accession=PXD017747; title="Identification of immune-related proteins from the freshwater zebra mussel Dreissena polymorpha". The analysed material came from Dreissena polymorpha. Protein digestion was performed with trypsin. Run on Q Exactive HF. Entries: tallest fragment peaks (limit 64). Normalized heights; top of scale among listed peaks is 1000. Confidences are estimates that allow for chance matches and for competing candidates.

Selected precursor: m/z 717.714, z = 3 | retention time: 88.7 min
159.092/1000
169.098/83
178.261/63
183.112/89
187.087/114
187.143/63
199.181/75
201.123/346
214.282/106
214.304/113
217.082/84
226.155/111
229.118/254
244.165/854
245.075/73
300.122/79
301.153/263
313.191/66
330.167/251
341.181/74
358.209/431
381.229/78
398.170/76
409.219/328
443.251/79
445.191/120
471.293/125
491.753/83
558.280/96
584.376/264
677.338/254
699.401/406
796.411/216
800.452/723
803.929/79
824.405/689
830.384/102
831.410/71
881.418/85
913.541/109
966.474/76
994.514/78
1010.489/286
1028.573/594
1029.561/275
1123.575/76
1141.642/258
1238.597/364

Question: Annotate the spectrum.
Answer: 244.165 y2 +PK, 358.209 y3 +N, 471.293 y4 +L, 584.376 y5 +L, 699.401 y6 +D, 800.452 y7 +T, 913.541 y8 +I, 1028.573 y9 +D, 1141.642 y10 +L, 409.219 b4, 677.338 b7 +PGN, 824.405 b8 +F, 1010.489 b9 +W, 1123.575 b10 +L, 1238.597 b11 +D, 226.155 y2-H2O, 341.181 y3-NH3, 330.167 b7-H2O++, 796.411 a8, 201.123 int LD-CO, 217.082 int TD, 229.118 int LD, 443.251 int LDIT, 445.191 int DITD, 159.092 imm(W)

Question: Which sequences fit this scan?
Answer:
1. GTIHPGNFWLDITDLLNPK, confident

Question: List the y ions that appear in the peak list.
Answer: y2, y3, y4, y5, y6, y7, y8, y9 and y10.

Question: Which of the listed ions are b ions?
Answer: b4, b7, b8, b9, b10 and b11.